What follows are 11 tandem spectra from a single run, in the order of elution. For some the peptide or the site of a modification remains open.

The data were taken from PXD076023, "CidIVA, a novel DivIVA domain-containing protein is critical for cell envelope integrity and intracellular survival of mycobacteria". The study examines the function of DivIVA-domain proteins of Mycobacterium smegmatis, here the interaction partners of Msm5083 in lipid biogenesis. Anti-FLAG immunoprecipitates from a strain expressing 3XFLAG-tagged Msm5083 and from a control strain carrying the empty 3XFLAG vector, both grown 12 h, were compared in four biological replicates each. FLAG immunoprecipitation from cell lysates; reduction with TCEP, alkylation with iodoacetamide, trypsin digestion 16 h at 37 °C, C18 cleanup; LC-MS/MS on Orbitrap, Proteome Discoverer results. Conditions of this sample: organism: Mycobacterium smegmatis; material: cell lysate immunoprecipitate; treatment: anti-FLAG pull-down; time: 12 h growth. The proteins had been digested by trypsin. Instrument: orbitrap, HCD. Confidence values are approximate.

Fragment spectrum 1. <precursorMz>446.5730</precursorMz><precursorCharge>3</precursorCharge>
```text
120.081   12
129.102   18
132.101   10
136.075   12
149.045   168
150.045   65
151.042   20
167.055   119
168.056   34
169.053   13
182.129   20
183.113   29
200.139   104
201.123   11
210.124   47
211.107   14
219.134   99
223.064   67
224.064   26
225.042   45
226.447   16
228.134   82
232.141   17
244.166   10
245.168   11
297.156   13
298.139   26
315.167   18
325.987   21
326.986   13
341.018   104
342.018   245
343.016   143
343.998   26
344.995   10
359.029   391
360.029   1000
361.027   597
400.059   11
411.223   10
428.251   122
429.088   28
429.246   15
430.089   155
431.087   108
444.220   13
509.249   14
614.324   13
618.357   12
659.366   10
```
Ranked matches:
1. AHATQITVAPDGR via the M+1 peak (prob. 0.25)
Fragment ions: 232.141 is y2, 444.220 is y4, 509.249 is b5, 614.324 is y6

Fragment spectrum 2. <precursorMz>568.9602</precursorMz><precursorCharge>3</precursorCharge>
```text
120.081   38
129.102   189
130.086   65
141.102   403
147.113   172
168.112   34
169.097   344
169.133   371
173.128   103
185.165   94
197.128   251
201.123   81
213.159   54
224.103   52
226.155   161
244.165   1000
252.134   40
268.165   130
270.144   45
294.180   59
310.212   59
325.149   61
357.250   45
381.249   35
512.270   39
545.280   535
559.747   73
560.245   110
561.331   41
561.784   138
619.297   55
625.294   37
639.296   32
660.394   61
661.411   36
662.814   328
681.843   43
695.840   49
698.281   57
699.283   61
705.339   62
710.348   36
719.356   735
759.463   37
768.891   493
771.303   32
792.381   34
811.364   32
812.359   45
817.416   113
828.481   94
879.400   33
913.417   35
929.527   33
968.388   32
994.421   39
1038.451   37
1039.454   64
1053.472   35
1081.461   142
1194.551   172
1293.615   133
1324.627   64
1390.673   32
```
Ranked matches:
1. LGPLTRDFWDN[+0.9840]LEK (prob. 0.40)
Fragment ions: 120.081 is immonium F, 129.102 is y1-H2O, 130.086 is y1-NH3, 147.113 is y1, 268.165 is b3, 381.249 is b4, 619.297 is y5, 662.814 is y10 2+, 710.348 is y11-H2O 2+, 719.356 is y11 2+, 1324.627 is y10

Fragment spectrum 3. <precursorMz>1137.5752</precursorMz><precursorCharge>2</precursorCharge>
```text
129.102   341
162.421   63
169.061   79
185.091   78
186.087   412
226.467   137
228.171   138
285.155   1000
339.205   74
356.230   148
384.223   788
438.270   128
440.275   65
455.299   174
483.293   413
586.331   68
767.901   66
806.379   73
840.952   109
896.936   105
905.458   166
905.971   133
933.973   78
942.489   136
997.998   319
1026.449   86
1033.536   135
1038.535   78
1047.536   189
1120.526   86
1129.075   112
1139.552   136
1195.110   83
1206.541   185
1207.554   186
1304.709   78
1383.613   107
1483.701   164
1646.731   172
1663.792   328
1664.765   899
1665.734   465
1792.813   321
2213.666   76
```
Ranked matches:
1. GQVVVKPGTTTPHTEFEGQVY (prob. 0.90)
Intensity explained: 39%
Bond coverage: 5 of 20
Order not shown by the fragments: G1-Q2, K6-T11, P12-Y21
Fragment ions: 169.061 is b2-NH3, 186.087 is b2, 285.155 is b3, 356.230 is a4, 384.223 is b4, 455.299 is a5, 483.293 is b5, 1206.541 is y10, 1207.554 is y10 isotope, 1646.731 is y15-NH3

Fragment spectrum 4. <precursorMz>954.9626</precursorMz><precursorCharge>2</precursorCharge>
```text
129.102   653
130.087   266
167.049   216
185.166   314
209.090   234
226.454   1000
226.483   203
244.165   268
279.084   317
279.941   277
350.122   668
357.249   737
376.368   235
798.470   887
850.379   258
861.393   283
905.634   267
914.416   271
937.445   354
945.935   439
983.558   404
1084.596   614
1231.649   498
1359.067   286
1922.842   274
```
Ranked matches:
1. MM[+15.9949]AAEQFTGQPGSTVPLK (prob. 0.45)
2. M[+15.9949]MAAEQFTGQPGSTVPLK (prob. 0.40)
Same sequence; the site is what is uncertain.
Fragment ions (top candidate): 129.102 is y1-H2O, 130.087 is y1-NH3, 279.084 is b2, 350.122 is b3, 357.249 is y3, 798.470 is y8, 983.558 is y10, 1084.596 is y11, 1231.649 is y12

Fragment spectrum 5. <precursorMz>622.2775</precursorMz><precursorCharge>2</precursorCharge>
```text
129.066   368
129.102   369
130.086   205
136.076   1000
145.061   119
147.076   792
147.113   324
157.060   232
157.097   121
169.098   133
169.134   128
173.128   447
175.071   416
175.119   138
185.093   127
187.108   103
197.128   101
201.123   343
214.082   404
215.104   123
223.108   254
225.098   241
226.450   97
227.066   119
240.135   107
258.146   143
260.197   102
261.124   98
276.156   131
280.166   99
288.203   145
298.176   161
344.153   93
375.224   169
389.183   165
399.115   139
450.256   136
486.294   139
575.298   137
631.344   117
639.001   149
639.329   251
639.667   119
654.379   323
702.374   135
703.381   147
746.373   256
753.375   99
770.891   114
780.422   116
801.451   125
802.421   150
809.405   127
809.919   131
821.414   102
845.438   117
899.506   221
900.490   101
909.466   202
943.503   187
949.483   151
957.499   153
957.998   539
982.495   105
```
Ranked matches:
1. EN[-17.0265]GDVDLDDLR (prob. 0.40)
Fragment ions: 175.119 is y1, 227.066 is b2, 288.203 is y2, 399.115 is b4, 631.344 is y5, 746.373 is y6, 845.438 is y7

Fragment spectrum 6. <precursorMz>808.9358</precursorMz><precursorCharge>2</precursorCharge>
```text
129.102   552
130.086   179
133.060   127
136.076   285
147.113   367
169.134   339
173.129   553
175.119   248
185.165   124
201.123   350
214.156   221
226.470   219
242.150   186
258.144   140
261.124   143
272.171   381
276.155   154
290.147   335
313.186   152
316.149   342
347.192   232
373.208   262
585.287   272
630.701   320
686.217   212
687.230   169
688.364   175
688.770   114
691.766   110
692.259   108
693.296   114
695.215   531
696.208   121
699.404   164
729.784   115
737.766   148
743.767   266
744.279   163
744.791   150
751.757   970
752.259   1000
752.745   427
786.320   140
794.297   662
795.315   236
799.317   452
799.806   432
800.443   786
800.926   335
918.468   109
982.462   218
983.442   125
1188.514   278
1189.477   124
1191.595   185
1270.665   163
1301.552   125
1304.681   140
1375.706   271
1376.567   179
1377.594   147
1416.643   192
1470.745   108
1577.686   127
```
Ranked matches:
1. QIALNGGLEPGVVAEK with a sodium ion in place of a proton (+21.982 Da) (unlocalised) (prob. 0.40)
Fragment ions: 129.102 is y1-H2O, 130.086 is y1-NH3, 147.113 is y1, 214.156 is a2, 242.150 is b2, 258.144 is y2-H2O, 276.155 is y2, 313.186 is b3, 347.192 is y3, 688.364 is y14 2+, 699.404 is y7, 918.468 is b9, 1191.595 is y12, 1270.665 is b13, 1304.681 is y13, 1375.706 is y14, 1470.745 is b15

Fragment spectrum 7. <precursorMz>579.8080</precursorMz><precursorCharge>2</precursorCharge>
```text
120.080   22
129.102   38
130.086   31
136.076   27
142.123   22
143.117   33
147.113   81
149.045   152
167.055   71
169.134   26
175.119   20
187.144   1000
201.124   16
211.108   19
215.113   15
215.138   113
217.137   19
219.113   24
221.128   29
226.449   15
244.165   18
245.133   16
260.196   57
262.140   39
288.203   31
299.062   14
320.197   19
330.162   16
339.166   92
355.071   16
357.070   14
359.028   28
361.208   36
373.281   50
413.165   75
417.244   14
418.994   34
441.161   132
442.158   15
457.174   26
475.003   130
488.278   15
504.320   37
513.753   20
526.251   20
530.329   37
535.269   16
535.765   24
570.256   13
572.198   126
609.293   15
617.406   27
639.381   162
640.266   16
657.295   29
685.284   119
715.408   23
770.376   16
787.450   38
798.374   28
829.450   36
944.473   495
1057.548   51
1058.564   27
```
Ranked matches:
1. TLDN[-17.0265]DIMLIK (prob. 0.65)
Fragment ions: 129.102 is y1-H2O, 130.086 is y1-NH3, 147.113 is y1, 187.144 is a2, 215.138 is b2, 217.137 is internal-IM-CO, 245.133 is internal-IM, 260.196 is y2, 330.162 is b3, 373.281 is y3, 441.161 is internal-LDN[-17.0265]D, 457.174 is internal-N[-17.0265]DIM, 504.320 is y4, 617.406 is y5, 715.408 is y6-NH3, 829.450 is y7, 944.473 is y8, 1057.548 is y9

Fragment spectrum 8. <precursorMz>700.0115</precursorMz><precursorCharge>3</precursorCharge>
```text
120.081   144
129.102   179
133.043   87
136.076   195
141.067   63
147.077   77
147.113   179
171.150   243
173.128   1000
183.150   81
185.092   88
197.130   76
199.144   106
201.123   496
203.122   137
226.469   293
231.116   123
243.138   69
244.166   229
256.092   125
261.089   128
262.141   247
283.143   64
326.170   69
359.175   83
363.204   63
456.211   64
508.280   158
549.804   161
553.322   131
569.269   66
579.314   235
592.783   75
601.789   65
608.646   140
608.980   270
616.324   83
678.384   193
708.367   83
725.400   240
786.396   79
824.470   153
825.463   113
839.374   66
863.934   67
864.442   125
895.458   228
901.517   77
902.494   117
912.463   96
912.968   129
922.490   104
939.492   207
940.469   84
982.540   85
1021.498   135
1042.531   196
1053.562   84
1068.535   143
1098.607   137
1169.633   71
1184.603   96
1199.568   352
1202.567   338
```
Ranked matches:
1. ASDPPTMAAAMASAVTAGHLAR via the M+1 peak (prob. 0.90)
Intensity explained: 20%
Bond coverage: 8 of 21
Order not shown by the fragments: A1-D3, P5-A10, S13-A14, T16-A17, G18-R22
Fragment ions: 141.067 is b2-H2O, 256.092 is b3-H2O, 363.204 is y7 2+, 553.322 is y5, 608.646 is y19 3+, 608.980 is y19 3+ isotope, 708.367 is y7-NH3, 725.400 is y7, 824.470 is y8, 863.934 is y18 2+, 864.442 is y18 2+ isotope, 912.463 is y19 2+, 912.968 is y19 2+ isotope, 982.540 is y10, 1053.562 is y11, 1184.603 is y12

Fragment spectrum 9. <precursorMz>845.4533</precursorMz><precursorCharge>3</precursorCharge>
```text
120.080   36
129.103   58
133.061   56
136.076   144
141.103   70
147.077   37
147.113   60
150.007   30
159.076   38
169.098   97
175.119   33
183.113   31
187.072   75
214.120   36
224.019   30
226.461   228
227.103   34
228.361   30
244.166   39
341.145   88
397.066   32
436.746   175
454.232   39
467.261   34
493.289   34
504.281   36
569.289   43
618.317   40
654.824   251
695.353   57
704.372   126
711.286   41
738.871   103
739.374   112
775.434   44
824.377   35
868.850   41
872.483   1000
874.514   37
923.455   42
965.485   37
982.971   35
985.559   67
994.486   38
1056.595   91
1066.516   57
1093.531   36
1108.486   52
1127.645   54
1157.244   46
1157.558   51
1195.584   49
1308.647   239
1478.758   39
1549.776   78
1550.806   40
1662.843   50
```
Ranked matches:
1. ATAAAVLTEHDLDVAALPATVTVER (prob. 0.90)
Intensity explained: 56%
Bond coverage: 8 of 24
Order not shown by the fragments: A1-D13, A19-V21, T22-E24
Fragment ions: 141.103 is internal-PA-CO, 169.098 is internal-PA, 175.119 is y1, 214.120 is internal-AAA, 436.746 is y8 2+, 467.261 is b6-H2O, 493.289 is y9 2+, 504.281 is y4, 654.824 is b13 2+, 695.353 is b14-H2O 2+, 704.372 is b14 2+, 775.434 is y7, 872.483 is y8, 985.559 is y9, 1056.595 is y10, 1127.645 is y11, 1308.647 is b13, 1478.758 is b15, 1549.776 is b16, 1662.843 is b17

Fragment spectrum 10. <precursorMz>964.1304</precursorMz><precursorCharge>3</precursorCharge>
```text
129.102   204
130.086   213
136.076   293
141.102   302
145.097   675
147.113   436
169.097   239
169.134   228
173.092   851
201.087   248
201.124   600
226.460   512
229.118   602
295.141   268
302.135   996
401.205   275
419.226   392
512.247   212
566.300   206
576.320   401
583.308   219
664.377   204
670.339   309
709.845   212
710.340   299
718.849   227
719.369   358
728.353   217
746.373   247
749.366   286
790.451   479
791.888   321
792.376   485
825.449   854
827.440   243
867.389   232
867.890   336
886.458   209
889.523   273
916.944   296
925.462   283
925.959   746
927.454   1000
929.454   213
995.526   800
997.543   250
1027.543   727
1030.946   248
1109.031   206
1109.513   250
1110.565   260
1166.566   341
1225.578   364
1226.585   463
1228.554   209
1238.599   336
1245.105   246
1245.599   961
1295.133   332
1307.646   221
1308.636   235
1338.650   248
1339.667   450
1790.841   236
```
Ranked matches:
1. TAEVSADDIVVHDAQ[+0.9840]IDDPAYAFALSR (prob. 0.75)
Fragment ions: 136.076 is immonium Y, 145.097 is a2, 173.092 is b2, 302.135 is b3, 401.205 is b4, 419.226 is internal-FALS, 576.320 is y5-NH3, 664.377 is y6, 827.440 is y7, 995.526 is y9, 1109.031 is y20 2+, 1110.565 is y10, 1166.566 is y21 2+, 1225.578 is y11, 1226.585 is y11 isotope, 1245.599 is y23 2+, 1295.133 is y24 2+, 1338.650 is y12, 1790.841 is y16

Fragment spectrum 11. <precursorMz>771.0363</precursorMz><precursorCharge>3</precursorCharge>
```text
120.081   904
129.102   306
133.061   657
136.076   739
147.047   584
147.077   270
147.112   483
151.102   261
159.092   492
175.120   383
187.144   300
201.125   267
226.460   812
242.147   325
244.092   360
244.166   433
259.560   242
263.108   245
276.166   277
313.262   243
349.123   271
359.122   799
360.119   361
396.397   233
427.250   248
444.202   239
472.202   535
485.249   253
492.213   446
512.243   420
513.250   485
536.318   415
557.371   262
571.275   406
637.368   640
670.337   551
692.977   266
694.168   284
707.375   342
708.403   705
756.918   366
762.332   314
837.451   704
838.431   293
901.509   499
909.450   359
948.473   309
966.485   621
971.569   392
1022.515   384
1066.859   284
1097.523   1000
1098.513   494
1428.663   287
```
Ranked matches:
1. DQDIVVVGGGDSAMEEATFLTR via the M+1 peak (prob. 0.99)
Intensity explained: 39%
Bond coverage: 13 of 21
Order not shown by the fragments: D1-Q2, V7-A13, F19-L20
Fragment ions: 120.081 is immonium F, 175.120 is y1, 244.092 is b2, 276.166 is y2, 359.122 is b3, 472.202 is b4, 536.318 is y4, 571.275 is b5, 637.368 is y5, 670.337 is b6, 708.403 is y6, 762.332 is y15-H2O 2+, 837.451 is y7, 948.473 is y8-H2O, 966.485 is y8, 1097.523 is y9